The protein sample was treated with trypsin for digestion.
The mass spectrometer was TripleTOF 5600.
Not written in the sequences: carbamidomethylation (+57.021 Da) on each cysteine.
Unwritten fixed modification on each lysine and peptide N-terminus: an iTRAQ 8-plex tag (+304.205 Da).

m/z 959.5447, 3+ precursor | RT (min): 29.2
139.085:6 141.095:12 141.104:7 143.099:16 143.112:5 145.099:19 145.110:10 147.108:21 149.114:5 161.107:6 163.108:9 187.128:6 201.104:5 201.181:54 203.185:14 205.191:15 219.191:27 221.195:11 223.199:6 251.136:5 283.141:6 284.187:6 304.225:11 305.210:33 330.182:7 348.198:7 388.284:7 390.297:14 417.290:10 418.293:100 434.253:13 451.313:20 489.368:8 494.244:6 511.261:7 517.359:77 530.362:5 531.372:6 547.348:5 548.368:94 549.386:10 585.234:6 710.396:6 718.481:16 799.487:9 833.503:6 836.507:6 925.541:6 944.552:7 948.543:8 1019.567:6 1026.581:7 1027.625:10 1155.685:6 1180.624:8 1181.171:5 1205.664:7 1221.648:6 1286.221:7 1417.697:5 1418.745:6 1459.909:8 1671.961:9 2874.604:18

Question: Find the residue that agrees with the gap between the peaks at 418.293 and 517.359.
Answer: Observed difference: 99.066. Matching residue: valine (V). Residue mass: 99.068.

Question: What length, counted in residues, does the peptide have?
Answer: The peptide is 18 residues long.

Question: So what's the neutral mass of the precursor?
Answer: First m/z − 1.00728, then × 3: 2875.612 Da.

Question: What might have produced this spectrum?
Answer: IVPANIDKPDWADDGIPK
Posterior probability: 0.99
Competing matches: none

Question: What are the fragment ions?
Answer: {"y_1": 451.313, "y_2": 548.368, "y_4": 718.481, "y_5": 833.503, "y_6": 948.543, "y_7": 1019.567, "y_8": 1205.664, "y_16 2+": 1180.624, "b_1": 418.293, "b_2": 517.359, "b_5": 799.487, "b_7": 1027.625, "b_8": 1459.909, "b_10": 1671.961, "b_10 2+": 836.507, "y_2-H2O": 530.362, "y_17-NH3 2+": 1221.648, "a_1": 390.297, "a_2": 489.368, "int(PAN)": 283.141, "int(PDWAD)": 585.234}